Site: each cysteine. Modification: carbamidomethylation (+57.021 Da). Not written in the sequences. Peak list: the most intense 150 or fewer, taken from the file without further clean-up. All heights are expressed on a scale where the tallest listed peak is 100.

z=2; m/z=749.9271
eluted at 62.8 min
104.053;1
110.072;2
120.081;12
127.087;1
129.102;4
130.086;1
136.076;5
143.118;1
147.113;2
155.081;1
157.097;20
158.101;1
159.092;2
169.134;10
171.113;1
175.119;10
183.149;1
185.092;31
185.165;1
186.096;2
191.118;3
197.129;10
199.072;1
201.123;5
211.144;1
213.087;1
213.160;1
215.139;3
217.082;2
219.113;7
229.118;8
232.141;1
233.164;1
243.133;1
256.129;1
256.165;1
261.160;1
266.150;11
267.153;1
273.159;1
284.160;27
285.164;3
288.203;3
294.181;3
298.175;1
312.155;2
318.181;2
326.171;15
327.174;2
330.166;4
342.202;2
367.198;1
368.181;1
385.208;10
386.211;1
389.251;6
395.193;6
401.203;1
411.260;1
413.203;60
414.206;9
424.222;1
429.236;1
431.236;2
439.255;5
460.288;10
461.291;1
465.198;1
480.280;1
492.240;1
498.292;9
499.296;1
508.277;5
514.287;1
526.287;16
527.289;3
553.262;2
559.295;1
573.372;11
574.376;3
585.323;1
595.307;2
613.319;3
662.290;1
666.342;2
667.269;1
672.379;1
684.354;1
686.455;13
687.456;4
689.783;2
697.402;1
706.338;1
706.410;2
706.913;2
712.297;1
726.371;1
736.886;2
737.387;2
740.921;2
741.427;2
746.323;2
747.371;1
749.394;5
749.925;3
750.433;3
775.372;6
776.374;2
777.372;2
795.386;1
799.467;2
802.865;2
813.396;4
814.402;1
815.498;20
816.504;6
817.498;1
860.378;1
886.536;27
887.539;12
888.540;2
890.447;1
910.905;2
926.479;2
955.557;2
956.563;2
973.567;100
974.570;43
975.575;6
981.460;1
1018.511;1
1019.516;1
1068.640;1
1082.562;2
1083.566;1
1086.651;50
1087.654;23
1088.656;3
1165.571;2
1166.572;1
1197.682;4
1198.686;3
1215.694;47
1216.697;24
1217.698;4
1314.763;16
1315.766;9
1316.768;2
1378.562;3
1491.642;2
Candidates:
1) SPVEISAEILATLR (very strong)
Modifications: none | Chemical formula: C66H115N17O22 | Calculated mass: 1497.8403 Da | Precursor error: -0.4 ppm | Intensity explained: 86% | Bond coverage: 13 of 13 | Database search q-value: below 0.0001 | Source protein: Chaperone protein HscA homolog (hscA, Q0KCG7) | Residues: 124-137 | Precursor neutral mass: 1497.840 Da | Residues whose order the peaks leave open: none
Ions assigned:
y1 175.119
y2 288.203
y3 389.251
y4 460.288
y5 573.372
y6 686.455
y7 815.498
y8 886.536
y9 973.567
y10 1086.651
y11 1215.694
y12 1314.763
y13 2+ 706.410
b2 185.092
b3 284.160
b4 413.203
b5 526.287
b6 613.319
b7 684.354
b8 813.396
b9 926.479
y9-H2O 955.557
y10-H2O 1068.640
y11-H2O 1197.682
y13-H2O 2+ 697.402
b3-H2O 266.150
b4-H2O 395.193
b5-H2O 508.277
b6-H2O 595.307
b7-H2O 666.342
b8-H2O 795.386
a2 157.097
a3 256.165
a4 385.208
a5 498.292
a6 585.323
precursor-H2O 2+ 740.921
precursor 2+ 749.925
int(PV-CO) 169.134
int(PV) 197.129
int(IS) 201.123
int(TL) 215.139
int(VE) 229.118
int(EI) 243.133
int(EIS-H2O) 312.155
int(PVE) 326.171
int(EIS) 330.166
int(VEI) 342.202
int(EISA) 401.203
int(VEIS) 429.236
int(PVEI) 439.255
a2 isotope 158.101
b2 isotope 186.096
b3-H2O isotope 267.153
b3 isotope 285.164
int(PVE) isotope 327.174
a4 isotope 386.211
b4 isotope 414.206
y4 isotope 461.291
a5 isotope 499.296
b5 isotope 527.289
y5 isotope 574.376
y6 isotope 687.456
y13 2+ isotope 706.913
precursor-H2O 2+ isotope 741.427
precursor 2+ isotope 750.433
b8 isotope 814.402
y7 isotope 816.504
y8 isotope 887.539
y8 2nd isotope 888.540
y9-H2O isotope 956.563
y9 isotope 974.570
y9 2nd isotope 975.575
y10 isotope 1087.654
y10 2nd isotope 1088.656
y11-H2O isotope 1198.686
y11 isotope 1216.697
y11 2nd isotope 1217.698
y12 isotope 1315.766
y12 2nd isotope 1316.768

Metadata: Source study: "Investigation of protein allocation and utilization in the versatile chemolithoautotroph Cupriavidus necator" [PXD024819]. The sample analysed here came from Cupriavidus necator H16. The sample: strain: H16 (DSM 428); genome: GCA_000009285.2; material: whole cells; setting: chemostat steady state; medium: minimal medium, ammonium limitation (fructose carbon source); dilution rate: 0.20 per hour. Cleavage enzyme: trypsin. Spectra were acquired by HCD fragmentation; the instrument was Q Exactive HF.